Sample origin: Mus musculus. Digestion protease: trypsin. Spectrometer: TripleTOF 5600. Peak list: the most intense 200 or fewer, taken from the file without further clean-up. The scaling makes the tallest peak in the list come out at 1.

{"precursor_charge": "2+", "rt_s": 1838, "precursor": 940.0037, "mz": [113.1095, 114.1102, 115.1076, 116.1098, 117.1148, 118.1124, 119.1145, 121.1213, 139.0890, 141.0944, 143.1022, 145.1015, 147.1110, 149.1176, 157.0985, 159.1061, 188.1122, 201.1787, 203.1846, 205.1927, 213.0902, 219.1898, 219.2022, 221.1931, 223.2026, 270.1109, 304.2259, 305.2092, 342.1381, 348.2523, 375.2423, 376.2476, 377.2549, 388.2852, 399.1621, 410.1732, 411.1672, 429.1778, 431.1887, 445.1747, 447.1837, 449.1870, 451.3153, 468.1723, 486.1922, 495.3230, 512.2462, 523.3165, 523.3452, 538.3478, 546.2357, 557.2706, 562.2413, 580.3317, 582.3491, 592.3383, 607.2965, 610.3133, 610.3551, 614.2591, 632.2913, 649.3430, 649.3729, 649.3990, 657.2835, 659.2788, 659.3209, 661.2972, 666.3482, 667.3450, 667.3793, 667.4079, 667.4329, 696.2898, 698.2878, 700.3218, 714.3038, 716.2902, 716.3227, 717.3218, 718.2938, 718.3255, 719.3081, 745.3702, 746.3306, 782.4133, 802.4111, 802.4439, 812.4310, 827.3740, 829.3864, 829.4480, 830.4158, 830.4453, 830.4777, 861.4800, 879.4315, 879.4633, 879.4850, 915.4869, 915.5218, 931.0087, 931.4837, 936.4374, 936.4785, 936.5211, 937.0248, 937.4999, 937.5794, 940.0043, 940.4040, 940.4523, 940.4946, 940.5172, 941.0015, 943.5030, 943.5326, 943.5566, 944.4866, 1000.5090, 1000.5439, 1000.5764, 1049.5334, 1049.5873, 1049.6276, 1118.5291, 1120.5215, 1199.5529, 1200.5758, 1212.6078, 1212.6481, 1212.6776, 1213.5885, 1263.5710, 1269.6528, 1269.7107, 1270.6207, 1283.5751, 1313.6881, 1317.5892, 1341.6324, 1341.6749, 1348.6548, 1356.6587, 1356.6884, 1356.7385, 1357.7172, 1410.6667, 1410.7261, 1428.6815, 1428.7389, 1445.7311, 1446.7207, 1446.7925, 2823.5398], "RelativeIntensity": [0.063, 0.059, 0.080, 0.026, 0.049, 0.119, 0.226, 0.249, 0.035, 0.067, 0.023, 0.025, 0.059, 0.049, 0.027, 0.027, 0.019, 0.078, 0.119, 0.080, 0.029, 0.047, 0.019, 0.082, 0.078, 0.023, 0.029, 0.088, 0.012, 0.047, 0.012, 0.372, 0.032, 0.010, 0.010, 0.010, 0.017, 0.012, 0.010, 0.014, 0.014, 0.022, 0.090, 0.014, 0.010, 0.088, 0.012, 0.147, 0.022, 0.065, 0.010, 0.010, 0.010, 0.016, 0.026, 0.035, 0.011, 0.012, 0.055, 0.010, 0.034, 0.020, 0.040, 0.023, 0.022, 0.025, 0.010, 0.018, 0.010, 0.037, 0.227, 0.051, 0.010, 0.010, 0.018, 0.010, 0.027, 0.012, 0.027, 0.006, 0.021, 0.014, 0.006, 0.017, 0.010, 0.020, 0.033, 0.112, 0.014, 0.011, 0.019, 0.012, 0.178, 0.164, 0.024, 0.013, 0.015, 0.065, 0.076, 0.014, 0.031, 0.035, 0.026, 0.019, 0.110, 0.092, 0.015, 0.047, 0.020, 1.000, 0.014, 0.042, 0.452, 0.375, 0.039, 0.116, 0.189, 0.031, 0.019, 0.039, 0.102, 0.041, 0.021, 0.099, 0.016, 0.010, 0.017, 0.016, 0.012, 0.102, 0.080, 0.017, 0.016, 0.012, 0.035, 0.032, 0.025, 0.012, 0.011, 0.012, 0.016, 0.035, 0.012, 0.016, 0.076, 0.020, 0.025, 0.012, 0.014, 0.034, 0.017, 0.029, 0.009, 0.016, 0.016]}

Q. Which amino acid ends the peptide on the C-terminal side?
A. K, lysine.

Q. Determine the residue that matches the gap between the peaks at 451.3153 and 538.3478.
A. Peak-to-peak difference 87.0325; matches serine (S), residue mass 87.0320.

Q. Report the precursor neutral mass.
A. First m/z − 1.00728, then × 2: 1877.993 Da.

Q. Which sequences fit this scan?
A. [+304.2054]-AFSGYLGPDESK[+304.2054] - 99%

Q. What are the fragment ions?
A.
113.1095 reporter
114.1102 reporter
115.1076 reporter
116.1098 reporter
117.1148 reporter
118.1124 reporter
119.1145 reporter
121.1213 reporter
305.2092 intact tag
348.2523 a1
376.2476 b1
377.2549 b1+i
451.3153 y1
495.3230 a2
523.3165 b2
538.3478 y2
582.3491 a3
592.3383 b3-H2O
610.3551 b3
649.3729 b4-H2O
667.3793 b4
782.4133 y4
812.4310 b5-H2O
830.4453 b5
879.4633 y5
915.5218 a6
931.0087 parent-H2O(2+)
931.4837 parent-NH3(2+)
936.4785 y6
940.0043 parent(2+)
943.5326 b6
1000.5439 b7
1049.5873 y7
1212.6078 b9
1212.6481 y8
1269.6528 y9
1341.6749 b10
1356.6884 y10
1410.6667 b11-H2O
1428.6815 b11

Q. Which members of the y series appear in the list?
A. y1, y2, y4, y5, y6, y7, y8, y9 and y10.